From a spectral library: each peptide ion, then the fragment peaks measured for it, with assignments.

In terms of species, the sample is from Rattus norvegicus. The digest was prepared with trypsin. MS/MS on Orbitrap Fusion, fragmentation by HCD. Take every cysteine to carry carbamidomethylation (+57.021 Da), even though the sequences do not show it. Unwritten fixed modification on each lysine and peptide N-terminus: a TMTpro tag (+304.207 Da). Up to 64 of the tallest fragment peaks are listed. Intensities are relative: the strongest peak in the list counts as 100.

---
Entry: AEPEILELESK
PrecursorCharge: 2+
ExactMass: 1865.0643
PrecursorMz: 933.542
mz: [173.150, 175.157, 179.170, 197.129, 199.108, 209.093, 215.140, 227.103, 230.171, 232.177, 233.181, 243.134, 248.194, 304.231, 305.215, 312.192, 338.135, 340.187, 348.257, 356.146, 356.219, 376.252, 388.289, 423.225, 425.277, 451.220, 451.321, 453.271, 469.230, 477.300, 485.262, 504.292, 505.295, 520.343, 538.353, 554.320, 564.305, 582.315, 602.348, 649.386, 667.397, 695.399, 703.396, 711.356, 731.391, 780.480, 816.480, 824.443, 844.475, 891.512, 909.523, 929.565, 957.560, 1022.608, 1058.611, 1086.603, 1135.692, 1199.686, 1328.729, 1361.787, 1704.941, 1705.940, 1709.952, 1711.958]
i: [4, 2, 4, 2, 5, 2, 3, 25, 34, 8, 13, 8, 3, 2, 31, 3, 8, 23, 23, 3, 5, 70, 7, 8, 3, 7, 25, 7, 5, 28, 2, 4, 100, 2, 42, 3, 5, 13, 4, 5, 25, 4, 11, 4, 54, 22, 14, 3, 33, 4, 17, 3, 18, 15, 3, 23, 4, 7, 4, 10, 2, 5, 3, 4]
ann: [null, null, null, null, "EP-CO internal", "EP-H2O internal", "EI-CO internal", "EP internal", null, null, null, "EI internal", null, null, "tag ion", null, "EPE-H2O internal", "PEI internal", "a1", "EPE internal", "EIL internal", "b1", null, null, null, null, "y1", "PEIL internal", "EPEI internal", "a2", "EILE internal", null, "b2", "y2-H2O", "y2", null, null, "PEILE internal", "b3", "y3-H2O", "y3", "PEILEL internal", "a4", null, "b4", "y4", "a5", null, "b5", "y5-H2O", "y5", "a6", "b6", "y6", "a7", "b7", "y7", "b8", "b9", "y9", null, null, null, null]
Est. probability: 99%

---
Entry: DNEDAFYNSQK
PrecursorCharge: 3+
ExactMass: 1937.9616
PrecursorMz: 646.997
mz: [120.081, 136.076, 147.044, 159.077, 174.088, 175.119, 181.061, 185.056, 199.072, 202.083, 216.098, 226.551, 230.171, 232.178, 233.093, 233.181, 261.087, 276.217, 278.114, 281.188, 281.680, 283.145, 301.678, 305.215, 307.186, 322.242, 323.226, 323.655, 332.167, 348.257, 349.160, 381.168, 388.288, 389.682, 391.263, 419.258, 420.242, 451.321, 533.327, 534.285, 534.358, 561.369, 562.353, 579.380, 615.373, 635.334, 663.329, 666.412, 668.394, 676.398, 680.356, 696.391, 746.403, 760.347, 763.426, 778.355, 780.456, 821.397, 849.392, 968.468, 996.461, 1069.607, 1073.621, 1074.623]
i: [97, 100, 2, 2, 3, 4, 2, 2, 2, 4, 3, 4, 16, 3, 5, 8, 3, 3, 6, 2, 4, 6, 2, 18, 2, 3, 5, 2, 4, 4, 3, 2, 8, 3, 2, 4, 26, 53, 3, 17, 3, 2, 11, 11, 7, 3, 14, 14, 4, 2, 2, 2, 2, 3, 6, 76, 7, 7, 57, 10, 14, 3, 3, 4]
ann: ["immonium F", "immonium Y", null, null, "NS-CO internal", null, null, null, null, "NS internal", "SQ internal", null, null, null, null, null, null, null, "YN internal", null, "y2-NH3^2", null, null, "tag ion", null, null, null, null, null, null, null, null, null, null, null, null, "b1", "y1", null, "b2", null, "y2-H2O", "y2-NH3", "y2", null, "a3", "b3", "y3", null, null, null, null, null, "b4-H2O", "y4-NH3", "b4", "y4", "a5", "b5", "a6", "b6", null, null, null]
Est. probability: 99%

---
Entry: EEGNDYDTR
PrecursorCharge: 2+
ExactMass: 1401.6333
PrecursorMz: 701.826
mz: [136.076, 144.077, 158.093, 175.119, 213.135, 227.042, 230.171, 232.141, 233.181, 239.095, 259.140, 276.167, 287.099, 305.215, 356.157, 406.263, 416.141, 434.258, 535.307, 554.258, 563.301, 670.705, 734.366, 840.348, 849.394, 969.392, 1127.483, 1224.479, 1228.490, 1241.504, 1242.505, 1245.515, 1246.518, 1247.520]
i: [5, 2, 6, 14, 1, 7, 1, 6, 1, 2, 9, 100, 1, 1, 1, 1, 1, 7, 1, 12, 3, 1, 1, 4, 7, 3, 4, 1, 1, 1, 6, 4, 6, 6]
ann: ["immonium Y", null, "y1-NH3", "y1", null, null, null, null, null, null, "y2-NH3", "y2", "GND internal", "tag ion", null, "a1", "EGND internal", "b1", "a2", "y4", "b2", null, "b4", "y7", "b5", "y8", "b7", null, null, null, null, null, null, null]
Est. probability: 99%

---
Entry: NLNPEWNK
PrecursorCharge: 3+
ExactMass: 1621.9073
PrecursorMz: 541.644
mz: [120.081, 136.076, 139.087, 143.118, 145.061, 159.092, 160.076, 170.060, 173.056, 175.119, 183.113, 195.077, 199.108, 214.098, 226.602, 227.103, 228.135, 230.171, 232.177, 233.181, 240.098, 244.164, 248.194, 277.220, 284.103, 301.185, 305.215, 307.093, 322.242, 348.258, 367.712, 369.177, 376.288, 388.288, 390.305, 391.263, 392.247, 418.299, 419.258, 451.321, 491.280, 504.348, 508.342, 515.816, 522.360, 532.342, 548.337, 549.369, 552.369, 565.364, 576.369, 601.364, 604.364, 618.391, 629.359, 646.386, 717.448, 734.416, 751.443, 773.447, 816.515, 844.486, 862.473, 872.480]
i: [18, 7, 3, 3, 7, 91, 3, 14, 17, 3, 3, 6, 34, 3, 15, 39, 7, 19, 2, 7, 3, 3, 3, 3, 3, 6, 44, 3, 8, 3, 8, 6, 2, 23, 2, 10, 2, 10, 100, 67, 19, 21, 3, 3, 2, 54, 9, 3, 18, 54, 9, 9, 36, 16, 3, 86, 20, 3, 25, 2, 3, 3, 2, 13]
ann: [null, null, null, null, null, "immonium W", null, null, null, null, null, null, "PE-CO internal", null, null, "PE internal", "LN internal", null, null, null, null, null, null, null, null, null, "tag ion", null, null, null, "y3-NH3^2", null, null, null, null, "a1", null, null, "b1", "y1", null, "a2", null, null, null, "b2", "y2-NH3", null, null, "y2", null, null, null, "a3", "b3-NH3", "b3", null, "y3-NH3", "y3", null, null, "a5", "y4-H2O", "b5"]
Est. probability: 98%